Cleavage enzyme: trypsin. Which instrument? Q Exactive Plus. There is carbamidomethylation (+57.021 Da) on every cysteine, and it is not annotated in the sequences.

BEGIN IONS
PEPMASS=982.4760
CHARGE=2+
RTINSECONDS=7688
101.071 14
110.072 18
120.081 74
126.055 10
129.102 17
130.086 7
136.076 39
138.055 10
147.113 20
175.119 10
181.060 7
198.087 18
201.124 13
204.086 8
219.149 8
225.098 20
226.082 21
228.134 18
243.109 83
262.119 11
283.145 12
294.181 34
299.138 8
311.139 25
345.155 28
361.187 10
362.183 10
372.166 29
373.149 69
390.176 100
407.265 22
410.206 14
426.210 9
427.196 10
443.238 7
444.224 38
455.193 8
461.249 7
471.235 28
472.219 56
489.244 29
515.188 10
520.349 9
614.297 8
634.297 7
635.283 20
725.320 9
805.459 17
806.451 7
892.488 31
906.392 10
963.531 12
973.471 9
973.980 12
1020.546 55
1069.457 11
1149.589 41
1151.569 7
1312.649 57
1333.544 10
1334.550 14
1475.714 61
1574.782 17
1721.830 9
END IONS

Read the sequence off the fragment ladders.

The precursor ion (m/z 982.4760, charge 2+) has a neutral mass of 1962.937 Da.

y series, read from the C-terminus, beginning at water plus a proton (19.018):
y1 147.113: +128.095 = K
y2 294.181: +147.068 = F
y3 407.265: +113.084 = L/I
y4 520.349: +113.084 = L/I
y? 805.459: +285.110 = unidentified residues
y? 892.488: +87.029 = S
y? 963.531: +71.043 = A
y? 1020.546: +57.015 = G
y? 1149.589: +129.043 = E
y? 1312.649: +163.060 = Y
y? 1475.714: +163.065 = Y
y? 1574.782: +99.068 = V
Last y -> MH+ (whole peptide): 389.16 = unidentified residues

b series from the N-terminal end, starting value H+ (1.007):
b2 243.109: +242.102 = a gap, perhaps N + Q
b3 390.176: +147.067 = F
b4 489.244: +99.068 = V

Putting the steps together: {242.102}FVYYEGAS{285.110}LLFK. This is not a full sequence. Any L could be I.

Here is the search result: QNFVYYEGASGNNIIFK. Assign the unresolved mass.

242.102: QN, 242.102 by calculation
285.110: GNN, 285.107 by calculation
Its calculated mass is 1962.948 Da, and the precursor gives 1962.937.

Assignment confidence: 99%
Labelled peaks: 101.071 a1+, 120.081 Imm-F, 129.102 y1-H2O+, 130.086 y1-NH3+, 136.076 Imm-Y, 147.113 y1+, 225.098 b2-H2O+, 226.082 b2-NH3+, 228.134 NI internal, 243.109 b2+, 262.119 NF internal, 294.181 y2+, 361.187 NFV internal, 362.183 a3+, 372.166 b3-H2O+, 373.149 b3-NH3+, 390.176 b3+, 407.265 y3+, 410.206 FVY internal, 461.249 a4+, 471.235 b4-H2O+, 472.219 b4-NH3+, 489.244 b4+, 520.349 y4+, 634.297 b5-H2O+, 635.283 b5-NH3+, 805.459 y7+, 892.488 y8+, 963.531 y9+, 973.471 precursor-H2O++, 973.980 precursor-H2O++ 13C, 1020.546 y10+, 1149.589 y11+, 1312.649 y12+, 1475.714 y13+, 1574.782 y14+